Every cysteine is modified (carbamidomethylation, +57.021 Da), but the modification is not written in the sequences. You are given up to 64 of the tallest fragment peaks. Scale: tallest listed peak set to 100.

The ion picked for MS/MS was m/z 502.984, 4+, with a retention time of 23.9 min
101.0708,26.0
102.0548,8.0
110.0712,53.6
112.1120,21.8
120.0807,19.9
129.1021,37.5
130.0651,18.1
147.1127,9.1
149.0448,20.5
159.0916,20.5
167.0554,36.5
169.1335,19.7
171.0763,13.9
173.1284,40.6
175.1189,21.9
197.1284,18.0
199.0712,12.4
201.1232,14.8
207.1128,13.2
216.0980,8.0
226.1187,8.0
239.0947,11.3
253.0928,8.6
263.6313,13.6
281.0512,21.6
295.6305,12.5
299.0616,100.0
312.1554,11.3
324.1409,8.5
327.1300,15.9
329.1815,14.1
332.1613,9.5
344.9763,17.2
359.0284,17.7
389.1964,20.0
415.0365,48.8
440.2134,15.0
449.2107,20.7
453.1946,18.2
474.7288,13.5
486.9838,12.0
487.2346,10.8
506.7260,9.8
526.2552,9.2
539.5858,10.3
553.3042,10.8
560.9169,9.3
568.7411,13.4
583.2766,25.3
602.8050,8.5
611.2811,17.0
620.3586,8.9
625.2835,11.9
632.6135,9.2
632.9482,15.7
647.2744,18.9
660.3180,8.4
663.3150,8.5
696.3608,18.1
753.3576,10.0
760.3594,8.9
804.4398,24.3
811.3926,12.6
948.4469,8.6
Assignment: [Delta:H(2)C(2)]-IGDQWDKQHDLGHM[Oxidation]MR
ID confidence: 45%
Could also be: [Delta:H(2)C(2)]-IGDQWDKQHDLGHMM[Oxidation]R (confidence 40%)
The fragments leave the site open.
Protein match: Fibronectin (Fn1, P11276); Position in protein: 480-495; Organism: Mus musculus; Measured neutral mass: 2007.907 Da
Fragment matches for the first candidate: 110.0712 H immonium; 101.0708 Q immonium; 583.2766 y5-CH4SO; 175.1189 y1; 112.1120 a1; 159.0916 W immonium; 389.1964 y3-CH4SO; 169.1335 a2; 647.2744 y5; 453.1946 y3; 696.3608 y6-CH4SO; 197.1284 b2; 440.2134 b4; 263.6313 y4-CH4SO++; 474.7288 y8-CH4SO++; 811.3926 y7-CH4SO; 295.6305 y4++; 486.9838 precursor-CH4SO++++; 625.2835 b10++; 312.1554 b3; 487.2346 precursor-CH4SO++++ isotope; 506.7260 y8++; 526.2552 y4-CH4SO; 760.3594 y6; 948.4469 y8-CH4SO; 324.1409 y5++

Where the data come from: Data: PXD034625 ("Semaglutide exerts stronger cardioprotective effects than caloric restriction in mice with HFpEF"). The specimen is from Mus musculus. Protease for the digest: trypsin. The fragmentation method was HCD.